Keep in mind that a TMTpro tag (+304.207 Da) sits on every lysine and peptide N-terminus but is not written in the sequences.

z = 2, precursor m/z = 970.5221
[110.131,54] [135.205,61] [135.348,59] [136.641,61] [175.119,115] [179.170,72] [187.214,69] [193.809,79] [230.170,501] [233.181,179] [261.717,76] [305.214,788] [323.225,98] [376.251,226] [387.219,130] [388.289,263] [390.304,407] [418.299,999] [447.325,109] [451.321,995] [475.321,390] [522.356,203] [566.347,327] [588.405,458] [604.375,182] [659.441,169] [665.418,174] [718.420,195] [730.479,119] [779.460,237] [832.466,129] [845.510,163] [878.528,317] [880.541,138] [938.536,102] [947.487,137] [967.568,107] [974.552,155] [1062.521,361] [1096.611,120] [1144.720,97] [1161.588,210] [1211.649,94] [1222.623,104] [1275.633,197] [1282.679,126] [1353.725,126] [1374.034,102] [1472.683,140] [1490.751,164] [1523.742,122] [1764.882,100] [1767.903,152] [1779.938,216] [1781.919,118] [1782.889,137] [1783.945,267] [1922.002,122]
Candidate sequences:
* IWNNDDVNVDK (very high, 99%)
Calculated mass: 1939.0296 Da; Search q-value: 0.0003; From protein: Nucleolar protein 11 (Nol11, Q8BJW5); Location: 89-99; Organism: Mus musculus; Observed mass: 1939.030 Da; Stretches of unproven order: none
Labelled peaks: y1 (451.32) | y2 (566.35) | y3 (665.42) | y4 (779.46) | y5 (878.53) | y8 (1222.62) | b1 (418.30) | b2 (604.38) | b3 (718.42) | b4 (832.47) | b5 (947.49) | b6 (1062.52) | b7 (1161.59) | b8 (1275.63) | b10-NH3 (1472.68) | a1 (390.30) | intact tag (305.21)

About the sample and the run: Organism(s): Mus musculus. Experimental condition: strain: C57BL/6J; genotype: wild type; mixed in run: ages 6, 15, 24 and 30 months. Proteolytic enzyme: trypsin. Spectra were acquired on Orbitrap Fusion Lumos.